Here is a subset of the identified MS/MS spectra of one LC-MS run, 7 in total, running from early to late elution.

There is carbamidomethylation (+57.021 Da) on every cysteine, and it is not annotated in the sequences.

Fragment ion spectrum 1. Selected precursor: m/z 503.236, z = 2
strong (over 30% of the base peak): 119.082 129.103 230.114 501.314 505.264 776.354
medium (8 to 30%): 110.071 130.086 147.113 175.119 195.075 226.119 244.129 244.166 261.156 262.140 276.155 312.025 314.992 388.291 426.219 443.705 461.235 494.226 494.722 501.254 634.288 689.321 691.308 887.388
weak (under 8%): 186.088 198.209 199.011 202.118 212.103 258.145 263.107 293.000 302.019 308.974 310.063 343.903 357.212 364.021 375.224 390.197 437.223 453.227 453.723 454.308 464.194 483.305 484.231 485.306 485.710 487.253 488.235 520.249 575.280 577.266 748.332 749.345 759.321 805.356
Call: TQSNNAENK
Conf.: high, 99%
Other candidates: none in contention
Share of listed intensity explained: 42%
Backbone bonds with an ion: 7 of 8
Fragment annotation:
mz,ion
129.103,y1-H2O
130.086,y1-NH3
147.113,y1
202.118,a2
212.103,b2-H2O
230.114,b2
244.129,y2-NH3
261.156,y2
390.197,y3
443.705,y8-H2O^2
461.235,y4
494.226,prec-H2O^2
494.722,prec-NH3^2
575.280,y5
689.321,y6
759.321,y7-NH3
776.354,y7
887.388,y8-NH3

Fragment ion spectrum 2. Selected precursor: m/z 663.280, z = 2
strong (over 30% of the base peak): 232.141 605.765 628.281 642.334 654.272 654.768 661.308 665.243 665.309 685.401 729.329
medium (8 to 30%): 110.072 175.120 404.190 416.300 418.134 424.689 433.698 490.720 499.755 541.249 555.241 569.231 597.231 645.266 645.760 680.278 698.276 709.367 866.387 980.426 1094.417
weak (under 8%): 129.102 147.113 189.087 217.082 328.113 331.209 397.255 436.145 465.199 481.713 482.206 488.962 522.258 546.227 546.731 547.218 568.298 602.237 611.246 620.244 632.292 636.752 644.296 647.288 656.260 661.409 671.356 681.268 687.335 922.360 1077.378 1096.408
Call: DTENHTSHGDGR
Conf.: high, 99%
Other candidates: none in contention
Share of listed intensity explained: 58%
Backbone bonds with an ion: 10 of 11
Fragment annotation:
mz,ion
110.072,immonium H
175.120,y1
189.087,a2
217.082,b2
232.141,y2
328.113,b3-H2O
404.190,y4
424.689,y8-H2O^2
433.698,y8^2
481.713,y9-H2O^2
482.206,y9-NH3^2
490.720,y9^2
541.249,y5
546.731,y10-NH3^2
555.241,y10^2
569.231,a5
597.231,b5
605.765,y11^2
628.281,y6
654.272,prec-H2O^2
654.768,prec-NH3^2
698.276,b6
729.329,y7
866.387,y8
922.360,b8
980.426,y9
1094.417,b10

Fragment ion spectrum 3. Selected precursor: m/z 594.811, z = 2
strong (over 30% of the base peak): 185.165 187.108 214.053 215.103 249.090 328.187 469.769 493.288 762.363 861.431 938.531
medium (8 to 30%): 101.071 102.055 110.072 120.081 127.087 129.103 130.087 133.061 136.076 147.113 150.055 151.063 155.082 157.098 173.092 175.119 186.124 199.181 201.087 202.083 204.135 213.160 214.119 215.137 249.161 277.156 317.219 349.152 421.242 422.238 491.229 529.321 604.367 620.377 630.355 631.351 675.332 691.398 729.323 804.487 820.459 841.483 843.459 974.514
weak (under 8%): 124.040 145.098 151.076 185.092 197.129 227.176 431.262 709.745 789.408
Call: N[+0.9840]VLVSEDNVAK
Conf.: high, 99%
Other candidates: none in contention
Share of listed intensity explained: 32%
Backbone bonds with an ion: 7 of 10
Fragment annotation:
mz,ion
102.055,immonium E
129.103,y1-H2O
130.087,y1-NH3
147.113,y1
187.108,a2
215.103,b2
317.219,y3
328.187,b3
431.262,y4
675.332,y6
762.363,y7
861.431,y8
974.514,y9

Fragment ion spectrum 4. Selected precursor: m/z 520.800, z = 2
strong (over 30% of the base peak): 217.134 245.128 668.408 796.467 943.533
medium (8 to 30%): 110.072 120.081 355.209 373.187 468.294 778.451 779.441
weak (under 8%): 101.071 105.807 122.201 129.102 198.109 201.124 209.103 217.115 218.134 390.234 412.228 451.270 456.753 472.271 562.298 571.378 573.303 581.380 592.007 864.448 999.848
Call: PFQSIIHAK
Conf.: high, 99%
Other candidates: none in contention
Share of listed intensity explained: 90%
Backbone bonds with an ion: 7 of 8
Fragment annotation:
mz,ion
101.071,immonium Q
110.072,immonium H
120.081,immonium F
129.102,y1-H2O
201.124,y2-NH3
209.103,int. HA
217.134,a2
245.128,b2
355.209,y3
373.187,b3
412.228,b7^2
451.270,y4-NH3
468.294,y4
472.271,y8^2
573.303,b5
581.380,y5
668.408,y6
778.451,y7-H2O
779.441,y7-NH3
796.467,y7
943.533,y8

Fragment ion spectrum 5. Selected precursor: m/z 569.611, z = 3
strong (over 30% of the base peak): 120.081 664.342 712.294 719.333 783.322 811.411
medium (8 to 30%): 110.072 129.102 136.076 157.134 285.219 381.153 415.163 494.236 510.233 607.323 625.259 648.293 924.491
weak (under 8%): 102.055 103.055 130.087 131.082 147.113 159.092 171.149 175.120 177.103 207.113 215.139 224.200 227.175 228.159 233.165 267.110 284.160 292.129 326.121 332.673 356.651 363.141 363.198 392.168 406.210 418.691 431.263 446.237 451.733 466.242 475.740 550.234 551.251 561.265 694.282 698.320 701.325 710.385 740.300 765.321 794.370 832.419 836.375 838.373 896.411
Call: HENILGFIASDM[+15.9949]TSR
Conf.: high, 99%
Other candidates: none in contention
Share of listed intensity explained: 77%
Backbone bonds with an ion: 12 of 14
Fragment annotation:
mz,ion
102.055,immonium E
110.072,immonium H
120.081,immonium F
175.120,y1
227.175,int. IL
267.110,b2
332.673,b6^2
356.651,y6^2
363.141,b3-H2O
363.198,y3
381.153,b3
392.168,y7^2
406.210,b7^2
431.263,int. ILGF
446.237,y4-CH4SO
466.242,a4
494.236,b4
510.233,y4
561.265,y5-CH4SO
607.323,b5
625.259,y5
648.293,y6-CH4SO
664.342,b6
694.282,y6-H2O
712.294,y6
719.333,y7-CH4SO
765.321,y7-H2O
783.322,y7
794.370,b7-NH3
811.411,b7
832.419,y8-CH4SO
896.411,y8
924.491,b8

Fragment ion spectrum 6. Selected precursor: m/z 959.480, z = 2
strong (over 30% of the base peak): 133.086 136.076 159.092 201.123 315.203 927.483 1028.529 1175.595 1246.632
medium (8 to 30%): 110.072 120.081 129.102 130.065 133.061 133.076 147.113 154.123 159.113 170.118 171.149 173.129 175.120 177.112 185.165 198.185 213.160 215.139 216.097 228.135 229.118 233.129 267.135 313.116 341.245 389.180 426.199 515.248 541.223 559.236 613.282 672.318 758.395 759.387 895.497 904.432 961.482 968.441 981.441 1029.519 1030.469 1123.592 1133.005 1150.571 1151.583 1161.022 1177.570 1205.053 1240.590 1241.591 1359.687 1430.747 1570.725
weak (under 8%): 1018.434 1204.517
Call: DISN[+0.9840]GALAFTPLDTADPAK
Conf.: high, 99%
Other candidates: none in contention
Share of listed intensity explained: 36%
Backbone bonds with an ion: 9 of 18
Fragment annotation:
mz,ion
120.081,immonium F
129.102,y1-H2O
147.113,y1
201.123,a2
229.118,b2
315.203,y3
541.223,b6-H2O
559.236,b6
613.282,int. PLDTAD
672.318,b7
927.483,y9
1028.529,y10
1175.595,y11
1246.632,y12
1430.747,y14

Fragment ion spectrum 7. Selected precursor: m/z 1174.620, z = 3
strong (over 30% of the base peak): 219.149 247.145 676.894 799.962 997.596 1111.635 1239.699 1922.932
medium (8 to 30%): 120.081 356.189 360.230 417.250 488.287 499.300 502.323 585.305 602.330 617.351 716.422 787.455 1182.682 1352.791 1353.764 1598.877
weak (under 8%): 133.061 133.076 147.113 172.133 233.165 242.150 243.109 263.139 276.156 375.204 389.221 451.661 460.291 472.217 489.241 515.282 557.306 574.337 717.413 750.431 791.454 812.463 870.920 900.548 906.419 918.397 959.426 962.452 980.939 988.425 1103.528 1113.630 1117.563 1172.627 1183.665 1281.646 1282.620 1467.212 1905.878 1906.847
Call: [+42.0106]-NYIQSLTQMPKMNFANVFIGANPLAVDLLEK
Conf.: fairly high, 90%
Other candidates: none in contention
Share of listed intensity explained: 67%
Backbone bonds with an ion: 14 of 30
Fragment annotation:
mz,ion
120.081,immonium F
147.113,y1
219.149,int. VF-CO
242.150,int. IQ
243.109,int. GAN
247.145,int. VF
276.156,y2
360.230,int. VFI
389.221,int. FIGA
417.250,int. VFIG
499.300,y9^2
502.323,y4
617.351,y5
676.894,y13^2
716.422,y6
750.431,y14^2
787.455,y7
791.454,y15-NH3^2
799.962,y15^2
900.548,y8
962.452,b16^2
997.596,y9
1103.528,b9-H2O
1111.635,y10
1182.682,y11
1239.699,y12
1352.791,y13
1905.878,b16-H2O

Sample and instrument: Material from Homo sapiens was analysed. Recorded for this sample: extract: multidrug inhibitor bead kinase enrichment; method: 2 m monolithic silica-C18 column, Q Exactive. Proteins were digested with trypsin. Fragmentation type: HCD.